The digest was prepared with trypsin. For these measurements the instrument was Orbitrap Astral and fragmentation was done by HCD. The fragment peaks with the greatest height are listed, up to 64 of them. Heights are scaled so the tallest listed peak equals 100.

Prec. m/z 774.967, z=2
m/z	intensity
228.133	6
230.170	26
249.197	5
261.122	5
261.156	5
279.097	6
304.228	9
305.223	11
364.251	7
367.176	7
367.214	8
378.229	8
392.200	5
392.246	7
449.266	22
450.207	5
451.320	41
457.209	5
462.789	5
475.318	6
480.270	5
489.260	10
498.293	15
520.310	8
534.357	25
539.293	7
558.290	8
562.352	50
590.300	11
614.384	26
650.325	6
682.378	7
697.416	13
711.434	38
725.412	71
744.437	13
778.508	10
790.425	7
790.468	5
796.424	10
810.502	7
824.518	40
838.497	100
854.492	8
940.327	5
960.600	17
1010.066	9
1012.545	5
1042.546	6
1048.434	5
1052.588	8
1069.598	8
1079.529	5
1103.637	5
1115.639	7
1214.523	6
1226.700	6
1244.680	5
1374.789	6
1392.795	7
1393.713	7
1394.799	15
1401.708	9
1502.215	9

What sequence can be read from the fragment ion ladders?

The neutral mass of the precursor (m/z 774.967, 2+) is 1547.919 Da.

y-ion series, C-terminus onward, starting at 19.018 (water plus a proton):
y1 451.320: +432.302 = K(+304.21)
y2 614.384: +163.064 = Y
y3 711.434: +97.050 = P
y4 824.518: +113.084 = L/I
From the last y ion up to MH+: 724.41 = a gap (residues unknown)

For the b series, read from the N-terminus and start from a proton (1.007):
b1 392.246: +391.239 = S with the terminal +304.21
b2 449.266: +57.020 = G
b3 562.352: +113.086 = L/I
b4 725.412: +163.060 = Y
b5 838.497: +113.085 = L/I
Whole peptide (MH+, less water) minus the last b ion: 692.42 = a gap (residues unknown)

For the matched peptide, [TMTpro]-SGLYLPYK[TMTpro], the calculated mass is 1547.921 Da. The ladders do not distinguish L from I.

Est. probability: 0.99
Peak identities:
451.320 → y(1)
614.384 → y(2)
711.434 → y(3)
824.518 → y(4)
392.246 → b(1)
449.266 → b(2)
562.352 → b(3)
725.412 → b(4)
838.497 → b(5)
364.251 → a(1)
534.357 → a(3)
697.416 → a(4)
810.502 → a(5)
261.122 → internal-PY